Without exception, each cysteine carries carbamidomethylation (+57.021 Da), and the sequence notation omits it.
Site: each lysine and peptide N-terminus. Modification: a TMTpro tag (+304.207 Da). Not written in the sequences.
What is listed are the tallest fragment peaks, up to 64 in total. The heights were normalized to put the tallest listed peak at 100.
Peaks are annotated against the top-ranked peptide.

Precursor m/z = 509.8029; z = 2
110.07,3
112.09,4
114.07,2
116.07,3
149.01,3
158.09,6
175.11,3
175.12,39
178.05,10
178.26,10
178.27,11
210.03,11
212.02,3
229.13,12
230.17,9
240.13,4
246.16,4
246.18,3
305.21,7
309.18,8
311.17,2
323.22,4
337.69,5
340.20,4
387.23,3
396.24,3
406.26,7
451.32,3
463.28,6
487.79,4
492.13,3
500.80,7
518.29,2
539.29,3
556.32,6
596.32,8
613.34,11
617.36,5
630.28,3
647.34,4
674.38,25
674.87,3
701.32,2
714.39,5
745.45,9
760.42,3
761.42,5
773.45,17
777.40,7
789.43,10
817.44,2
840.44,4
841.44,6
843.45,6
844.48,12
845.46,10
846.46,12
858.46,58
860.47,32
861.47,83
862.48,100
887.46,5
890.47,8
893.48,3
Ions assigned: 175.12 [y1+ +R] | 246.16 [y2+ +A] | 556.32 [y6+] | 613.34 [y7+ +G] | 406.26 [b1+ +T] | 463.28 [b2+ +G] | 617.36 [b4+ +PG] | 674.38 [b5+ +G] | 773.45 [b6+ +V] | 844.48 [b7+ +A] | 158.09 [y1-NH3+] | 229.13 [y2-NH3+] | 539.29 [y6-NH3+] | 596.32 [y7-NH3+] | 745.45 [a6+] | 500.80 [p-H2O++] | 311.17 [internal PGGV] | 112.09 [immonium R-NH3] | 305.21 [intact tag]
Best candidate: TGPGGVAR (confident, 99%)
Modifications: only the fixed ones
Elemental formula: C37[13C]7H76N12[15N]2O13
Precursor mass error: +2.0 ppm
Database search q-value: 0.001
Source protein: Coagulation factor XII (F12, Q80YC5)
Protein's organism: Mus musculus
Neutral mass: 1017.591 Da
Order not shown by the fragments: P3-G4

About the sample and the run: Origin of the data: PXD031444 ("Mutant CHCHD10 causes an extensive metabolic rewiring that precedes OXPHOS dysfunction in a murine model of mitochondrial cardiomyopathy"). The sample originates from Mus musculus. Conditions of this sample: material: heart. Proteins were cut into peptides with trypsin. The peptide ions were fragmented by HCD; the mass spectrometer was Orbitrap Fusion Lumos.